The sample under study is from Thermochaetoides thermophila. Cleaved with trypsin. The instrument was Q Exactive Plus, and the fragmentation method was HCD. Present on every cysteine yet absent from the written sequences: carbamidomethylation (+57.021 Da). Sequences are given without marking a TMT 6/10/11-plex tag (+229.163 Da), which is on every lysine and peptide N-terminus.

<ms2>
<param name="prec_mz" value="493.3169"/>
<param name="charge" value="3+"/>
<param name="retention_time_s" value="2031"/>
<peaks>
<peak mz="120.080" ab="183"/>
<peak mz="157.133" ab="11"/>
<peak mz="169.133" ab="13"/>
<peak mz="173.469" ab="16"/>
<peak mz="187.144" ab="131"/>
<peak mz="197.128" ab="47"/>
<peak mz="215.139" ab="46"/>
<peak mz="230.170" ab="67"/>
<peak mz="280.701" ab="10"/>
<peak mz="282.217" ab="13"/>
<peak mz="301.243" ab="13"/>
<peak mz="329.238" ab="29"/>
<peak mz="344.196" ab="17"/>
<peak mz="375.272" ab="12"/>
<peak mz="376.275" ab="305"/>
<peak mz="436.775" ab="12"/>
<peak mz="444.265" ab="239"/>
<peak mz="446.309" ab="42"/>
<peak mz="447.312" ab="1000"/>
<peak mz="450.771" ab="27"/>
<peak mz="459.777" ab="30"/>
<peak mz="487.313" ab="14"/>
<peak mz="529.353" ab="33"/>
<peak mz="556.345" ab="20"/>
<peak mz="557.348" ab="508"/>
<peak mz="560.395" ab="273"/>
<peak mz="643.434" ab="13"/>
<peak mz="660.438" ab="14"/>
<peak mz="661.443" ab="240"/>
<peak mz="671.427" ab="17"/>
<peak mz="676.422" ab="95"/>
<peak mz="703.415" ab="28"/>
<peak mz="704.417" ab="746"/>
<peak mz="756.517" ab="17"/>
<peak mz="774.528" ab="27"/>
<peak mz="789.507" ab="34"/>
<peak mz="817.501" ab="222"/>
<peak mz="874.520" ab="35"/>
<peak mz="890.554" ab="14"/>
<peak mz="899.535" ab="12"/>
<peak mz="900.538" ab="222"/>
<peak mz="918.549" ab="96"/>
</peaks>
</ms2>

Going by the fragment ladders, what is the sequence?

For precursor m/z 493.3169 and charge 3+: neutral mass 1476.929 Da.

y series, reading in from the C-terminus, initial value water plus a proton (19.018):
y1 376.275: +357.257 = K(+229.16)
y2 447.312: +71.037 = A
y3 560.395: +113.083 = L/I
y4 661.443: +101.048 = T
y5 774.528: +113.085 = L/I
Step from the last y ion to MH+: 703.41 = a gap that this step does not resolve

b-ion ladder, read starting at the N-terminus, from a single proton (1.007):
b1 329.238: +328.231 = V with the terminal +229.16
b2 444.265: +115.027 = D
b3 557.348: +113.083 = L/I
b4 704.417: +147.069 = F
b5 817.501: +113.084 = L/I
b6 918.549: +101.048 = T
What remains between the final b ion and the whole peptide (MH+, less water)? 541.38 = a gap that this step does not resolve

VDLFLTIAK, calculated mass 1476.932 Da, is the peptide that was matched. The steps do not tell L from I, so the letters chosen there are not shown by the ladders.

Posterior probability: 99%
Peaks accounted for:
120.08	immonium F
187.14	int LT-CO
197.13	int LT-H2O
215.14	int LT
230.17	tag ion
280.70	y3²⁺
301.24	a1
329.24	b1
376.28	y1
444.27	b2
447.31	y2
487.31	precursor-H2O³⁺
529.35	a3
557.35	b3
560.40	y3
643.43	y4-H2O
661.44	y4
676.42	a4
704.42	b4
756.52	y5-H2O
774.53	y5
789.51	a5
817.50	b5
890.55	a6
900.54	b6-H2O
918.55	b6